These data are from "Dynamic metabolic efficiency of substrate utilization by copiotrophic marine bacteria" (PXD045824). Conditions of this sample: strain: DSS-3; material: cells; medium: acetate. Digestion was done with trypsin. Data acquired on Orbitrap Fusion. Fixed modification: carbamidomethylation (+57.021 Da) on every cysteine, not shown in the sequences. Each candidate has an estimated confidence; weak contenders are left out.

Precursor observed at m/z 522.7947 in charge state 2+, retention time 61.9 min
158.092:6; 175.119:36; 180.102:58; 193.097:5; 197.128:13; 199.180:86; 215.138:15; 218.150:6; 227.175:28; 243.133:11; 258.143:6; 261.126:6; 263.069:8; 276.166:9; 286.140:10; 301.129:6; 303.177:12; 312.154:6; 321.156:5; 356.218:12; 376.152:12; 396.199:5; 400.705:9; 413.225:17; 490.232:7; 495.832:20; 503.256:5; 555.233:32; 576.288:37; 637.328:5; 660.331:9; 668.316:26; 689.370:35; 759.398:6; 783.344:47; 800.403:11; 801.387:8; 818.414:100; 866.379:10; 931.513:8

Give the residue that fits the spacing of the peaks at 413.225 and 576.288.
Observed difference: 163.063. Matching residue: tyrosine (Y). Residue mass: 163.063.

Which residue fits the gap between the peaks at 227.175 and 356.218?
Measured gap 129.043 versus residue mass 129.043: a match to glutamate (E).

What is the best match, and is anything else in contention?
LIEIYHTR (0.99)

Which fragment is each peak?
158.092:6 y1-NH3; 175.119:36 y1; 180.102:58 none; 193.097:5 none; 197.128:13 none; 199.180:86 a2; 215.138:15 internal IE-CO; 218.150:6 none; 227.175:28 b2; 243.133:11 internal IE; 258.143:6 none; 261.126:6 none; 263.069:8 none; 276.166:9 y2; 286.140:10 none; 301.129:6 internal YH; 303.177:12 none; 312.154:6 none; 321.156:5 none; 356.218:12 b3; 376.152:12 none; 396.199:5 y3-NH3; 400.705:9 y6-H2O²⁺; 413.225:17 y3; 490.232:7 none; 495.832:20 none; 503.256:5 none; 555.233:32 none; 576.288:37 y4; 637.328:5 none; 660.331:9 none; 668.316:26 none; 689.370:35 y5; 759.398:6 none; 783.344:47 none; 800.403:11 y6-H2O; 801.387:8 y6-NH3; 818.414:100 y6; 866.379:10 none; 931.513:8 none
Another precursor seems to contribute: LM[Oxidation]DLGCYR/2 at m/z 522.24, with b2 261.126, b3 376.152, y4 555.233, y5 668.316, y6 783.344